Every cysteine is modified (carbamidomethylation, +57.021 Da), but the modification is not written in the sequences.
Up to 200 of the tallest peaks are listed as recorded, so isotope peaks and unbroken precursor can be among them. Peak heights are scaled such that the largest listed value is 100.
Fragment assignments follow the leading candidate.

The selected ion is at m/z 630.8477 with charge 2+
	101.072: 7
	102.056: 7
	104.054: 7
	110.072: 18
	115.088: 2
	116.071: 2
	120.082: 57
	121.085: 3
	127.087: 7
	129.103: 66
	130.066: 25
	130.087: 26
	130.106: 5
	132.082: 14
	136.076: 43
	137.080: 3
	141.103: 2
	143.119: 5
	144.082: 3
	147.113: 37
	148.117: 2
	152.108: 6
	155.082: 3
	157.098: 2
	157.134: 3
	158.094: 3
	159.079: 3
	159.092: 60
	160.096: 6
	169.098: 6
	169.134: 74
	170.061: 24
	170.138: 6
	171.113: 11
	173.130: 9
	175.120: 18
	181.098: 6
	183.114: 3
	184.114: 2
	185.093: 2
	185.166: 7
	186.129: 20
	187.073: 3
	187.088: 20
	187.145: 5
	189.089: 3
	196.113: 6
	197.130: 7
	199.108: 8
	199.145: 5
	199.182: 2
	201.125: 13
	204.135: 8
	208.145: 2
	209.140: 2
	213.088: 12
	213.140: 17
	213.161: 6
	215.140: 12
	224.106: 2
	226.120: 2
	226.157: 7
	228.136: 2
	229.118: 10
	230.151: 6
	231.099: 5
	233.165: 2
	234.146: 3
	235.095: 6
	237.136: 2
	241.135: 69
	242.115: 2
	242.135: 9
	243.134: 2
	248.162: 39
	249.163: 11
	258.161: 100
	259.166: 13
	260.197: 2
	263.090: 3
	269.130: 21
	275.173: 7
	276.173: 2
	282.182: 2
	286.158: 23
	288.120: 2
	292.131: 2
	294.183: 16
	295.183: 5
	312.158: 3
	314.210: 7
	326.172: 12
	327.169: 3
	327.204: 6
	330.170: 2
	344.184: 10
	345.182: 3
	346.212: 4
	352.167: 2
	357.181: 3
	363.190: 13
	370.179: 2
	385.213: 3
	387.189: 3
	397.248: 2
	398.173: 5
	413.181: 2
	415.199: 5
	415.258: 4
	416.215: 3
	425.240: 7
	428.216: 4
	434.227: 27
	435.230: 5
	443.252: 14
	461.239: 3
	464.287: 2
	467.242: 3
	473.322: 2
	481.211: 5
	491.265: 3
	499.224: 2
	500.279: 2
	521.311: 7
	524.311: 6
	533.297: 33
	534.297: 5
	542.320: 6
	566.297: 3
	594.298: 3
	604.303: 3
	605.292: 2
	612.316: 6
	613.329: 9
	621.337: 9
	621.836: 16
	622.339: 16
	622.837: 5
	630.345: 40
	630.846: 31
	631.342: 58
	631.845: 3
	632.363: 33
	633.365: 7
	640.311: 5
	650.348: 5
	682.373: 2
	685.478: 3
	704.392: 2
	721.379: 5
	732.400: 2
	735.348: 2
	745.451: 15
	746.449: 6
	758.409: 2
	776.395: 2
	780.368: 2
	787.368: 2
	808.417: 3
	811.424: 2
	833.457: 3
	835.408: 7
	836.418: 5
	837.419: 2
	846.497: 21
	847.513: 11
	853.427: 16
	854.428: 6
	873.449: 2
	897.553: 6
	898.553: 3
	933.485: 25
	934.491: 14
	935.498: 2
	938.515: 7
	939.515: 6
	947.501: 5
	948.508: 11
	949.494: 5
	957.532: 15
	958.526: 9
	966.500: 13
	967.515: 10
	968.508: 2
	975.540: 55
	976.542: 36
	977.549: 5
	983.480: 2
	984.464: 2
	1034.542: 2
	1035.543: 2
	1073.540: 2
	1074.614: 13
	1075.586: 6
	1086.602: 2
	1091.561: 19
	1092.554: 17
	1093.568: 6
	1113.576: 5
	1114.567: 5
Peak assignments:
- 147.113: y1
- 248.162: y2
- 363.190: y3
- 434.227: y4
- 533.297: y5
- 745.451: y7
- 846.497: y8
- 975.540: y9
- 1074.614: y10
- 286.158: b2
- 415.199: b3
- 129.103: y1-H2O
- 130.087: y1-NH3
- 230.151: y2-H2O
- 345.182: y3-H2O
- 416.215: y4-H2O
- 957.532: y9-H2O
- 258.161: a2
- 630.846: parent 2+
- 288.120: internal ADT
- 312.158: internal VET-H2O
- 314.210: internal TLV
- 326.172: internal ETL-H2O
- 330.170: internal VET
- 344.184: internal ETL
- 385.213: internal VVAD
- 387.189: internal VADT
- 443.252: internal VETL
- 102.056: E immonium
- 159.092: W immonium
- 130.106: y1-H2O isotope
- 148.117: y1 isotope
- 160.096: W immonium isotope
- 249.163: y2 isotope
- 259.166: a2 isotope
- 435.230: y4 isotope
- 534.297: y5 isotope
- 746.449: y7 isotope
- 976.542: y9 isotope
- 977.549: y9 2nd isotope
Assignment: WVETLVVADTK
Probability: 99%
Formula: C58H93N13O18
Matched intensity: 36%
Backbone bonds with an ion: 9 of 10
From protein: A disintegrin and metalloproteinase with thrombospondin motifs 12 (ADAMTS12, P58397)
Position in protein: 247-257
Taxon: Homo sapiens
Residues whose order the peaks leave open: L5-V6

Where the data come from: Organism of origin: Homo sapiens. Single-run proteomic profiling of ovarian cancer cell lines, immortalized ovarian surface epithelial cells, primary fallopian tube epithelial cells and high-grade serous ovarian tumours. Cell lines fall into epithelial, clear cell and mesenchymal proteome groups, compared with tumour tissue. Sample conditions: material: cell line; strain: OVCA433. Enzymatic digestion was performed using trypsin. Fragmentation: HCD.